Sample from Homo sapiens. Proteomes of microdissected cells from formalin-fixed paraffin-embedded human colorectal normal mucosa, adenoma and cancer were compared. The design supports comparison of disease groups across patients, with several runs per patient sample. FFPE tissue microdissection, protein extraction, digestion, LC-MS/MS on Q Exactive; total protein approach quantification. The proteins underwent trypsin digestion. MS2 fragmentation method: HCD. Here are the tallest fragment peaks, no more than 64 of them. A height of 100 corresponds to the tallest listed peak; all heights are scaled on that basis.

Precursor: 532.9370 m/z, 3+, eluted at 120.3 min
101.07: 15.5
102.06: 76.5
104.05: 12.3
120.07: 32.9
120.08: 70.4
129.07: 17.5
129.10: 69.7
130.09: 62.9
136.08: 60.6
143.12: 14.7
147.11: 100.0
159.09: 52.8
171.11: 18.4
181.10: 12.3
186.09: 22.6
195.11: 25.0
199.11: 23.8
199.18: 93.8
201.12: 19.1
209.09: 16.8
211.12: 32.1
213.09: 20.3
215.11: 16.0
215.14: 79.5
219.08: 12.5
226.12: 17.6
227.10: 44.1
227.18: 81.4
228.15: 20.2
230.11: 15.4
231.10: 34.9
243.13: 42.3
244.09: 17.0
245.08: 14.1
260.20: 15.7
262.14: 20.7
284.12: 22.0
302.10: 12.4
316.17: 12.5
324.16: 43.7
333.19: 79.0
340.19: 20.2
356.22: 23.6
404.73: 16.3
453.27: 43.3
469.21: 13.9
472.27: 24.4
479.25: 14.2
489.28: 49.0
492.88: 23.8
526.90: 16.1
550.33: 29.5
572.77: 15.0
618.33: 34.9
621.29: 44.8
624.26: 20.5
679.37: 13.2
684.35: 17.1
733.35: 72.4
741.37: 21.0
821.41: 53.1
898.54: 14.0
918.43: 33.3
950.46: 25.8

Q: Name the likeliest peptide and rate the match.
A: ILEPPEGQDEGVWK
Estimated confidence: secure

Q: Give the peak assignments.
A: 147.11 (y1), 333.19 (y2), 489.28 (y4), 618.33 (y5), 733.35 (y6), 918.43 (y8), 572.77 (y10^2), 621.29 (y11^2), 227.18 (b2), 356.22 (b3), 453.27 (b4), 550.33 (b5), 679.37 (b6), 129.10 (y1-H2O), 130.09 (y1-NH3), 316.17 (y2-NH3), 199.18 (a2), 284.12 (int(PEG)), 302.10 (int(DEG)), 324.16 (int(EPP)), 340.19 (int(LEP)), 624.26 (int(PPEGQD)), 101.07 (immonium Q), 102.06 (immonium E), 159.09 (immonium W)

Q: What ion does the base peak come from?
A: The identity of the m/z 147.11 peak is y1: the last residue (K), charge 1+.

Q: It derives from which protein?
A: MOB-like protein phocein (MOB4, Q9Y3A3), residues 57 to 70.

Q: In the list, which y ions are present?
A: y1, y2, y4, y5, y6, y8, y10 and y11.

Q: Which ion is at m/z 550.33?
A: The ion b5 accounts for m/z 550.33: the first 5 residues (ILEPP), charge 1+.